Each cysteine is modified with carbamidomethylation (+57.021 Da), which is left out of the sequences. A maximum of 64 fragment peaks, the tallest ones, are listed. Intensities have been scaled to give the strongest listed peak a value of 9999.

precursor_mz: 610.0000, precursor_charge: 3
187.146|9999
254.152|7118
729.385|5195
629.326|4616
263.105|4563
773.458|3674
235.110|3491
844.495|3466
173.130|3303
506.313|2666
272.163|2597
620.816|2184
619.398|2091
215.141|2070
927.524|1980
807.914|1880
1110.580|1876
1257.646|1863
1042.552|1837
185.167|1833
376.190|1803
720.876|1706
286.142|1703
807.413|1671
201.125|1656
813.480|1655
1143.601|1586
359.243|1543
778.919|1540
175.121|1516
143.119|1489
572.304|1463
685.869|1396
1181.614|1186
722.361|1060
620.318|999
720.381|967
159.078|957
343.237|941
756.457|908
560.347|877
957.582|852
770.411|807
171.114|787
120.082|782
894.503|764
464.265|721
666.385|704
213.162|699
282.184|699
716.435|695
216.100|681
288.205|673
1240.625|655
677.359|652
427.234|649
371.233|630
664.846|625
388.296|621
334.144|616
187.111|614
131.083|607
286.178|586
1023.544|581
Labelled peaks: y(1) +R at 175.121, y(2) +L at 288.205, y(3) +A at 359.243, y(4) +F at 506.313, y(5) +L at 619.398, y(6) +H at 756.457, y(7) +G at 813.480, y(8) +N at 927.524, y(8)++ at 464.265, y(9) +D at 1042.552, y(10) +T at 1143.601, y(10)++ at 572.304, y(11) +N at 1257.646, y(11)++ at 629.326, y(12)++ +I at 685.869, y(13)++ +S at 729.385, y(14)++ +V at 778.919, b(2) +AS at 159.078, b(3) +L at 272.163, b(4) +V at 371.233, y(11)-NH3 at 1240.625, y(11)-H2O++ at 620.318, y(11)-NH3++ at 620.816, y(12)-NH3++ at 677.359, y(13)-H2O++ at 720.381, y(13)-NH3++ at 720.876, y(14)-NH3++ at 770.411, b(3)-H2O at 254.152, a(2) at 131.083, a(4) at 343.237, int(SL-CO) at 173.130, int(LV-CO) at 185.167, int(VS) at 187.111, int(SL) at 201.125, int(LV) at 213.162, int(NT) at 216.100, imm(F) at 120.082
Peptide call: ASLVSINTDNGHLFALR
Posterior probability: 0.99
PTMs: none; Cleavages seen: 15 of 16; Residues whose order the peaks leave open: A1-S2

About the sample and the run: Taxonomy: Homo sapiens. Which fragmentation method? HCD.